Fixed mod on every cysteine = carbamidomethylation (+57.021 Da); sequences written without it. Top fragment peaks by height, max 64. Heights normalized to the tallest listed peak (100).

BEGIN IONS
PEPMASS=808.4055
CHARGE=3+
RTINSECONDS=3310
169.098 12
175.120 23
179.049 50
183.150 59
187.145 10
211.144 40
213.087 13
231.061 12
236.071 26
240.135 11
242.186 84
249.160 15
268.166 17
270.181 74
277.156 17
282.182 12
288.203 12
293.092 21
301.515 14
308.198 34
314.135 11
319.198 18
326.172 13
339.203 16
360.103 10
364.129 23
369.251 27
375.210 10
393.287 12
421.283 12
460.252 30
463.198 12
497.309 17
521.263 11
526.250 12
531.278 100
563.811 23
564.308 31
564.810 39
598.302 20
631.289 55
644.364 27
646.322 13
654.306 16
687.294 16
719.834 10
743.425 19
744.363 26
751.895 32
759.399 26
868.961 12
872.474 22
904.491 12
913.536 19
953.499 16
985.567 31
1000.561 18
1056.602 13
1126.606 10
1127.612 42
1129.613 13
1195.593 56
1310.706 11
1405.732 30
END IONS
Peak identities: {"175.120": "y1+", "231.061": "b2+", "360.103": "b3+", "460.252": "y4+", "646.322": "y6+", "759.399": "y7+", "868.961": "y16++", "872.474": "y8+", "904.491": "y17++", "985.567": "y9+", "1056.602": "y10+"}
Proposed peptide: DDEQQAPLAFDHALILADGVER
P(correct): 0.90
Mods: none
Elemental formula: C105H163N29O37
Precursor mass error: +7.5 ppm
Explained intensity: 13%
Backbone bonds with an ion: 11 of 21
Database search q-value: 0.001
Order not shown by the fragments: P7-H12, A17-D18, G19-E21

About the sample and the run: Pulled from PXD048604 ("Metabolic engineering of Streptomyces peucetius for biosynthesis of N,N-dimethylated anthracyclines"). Species sampled: Streptomyces peucetius subsp. caesius. Digestion of the proteins employed trypsin. The mass spectrometer used was Q Exactive HF, with HCD as the fragmentation method.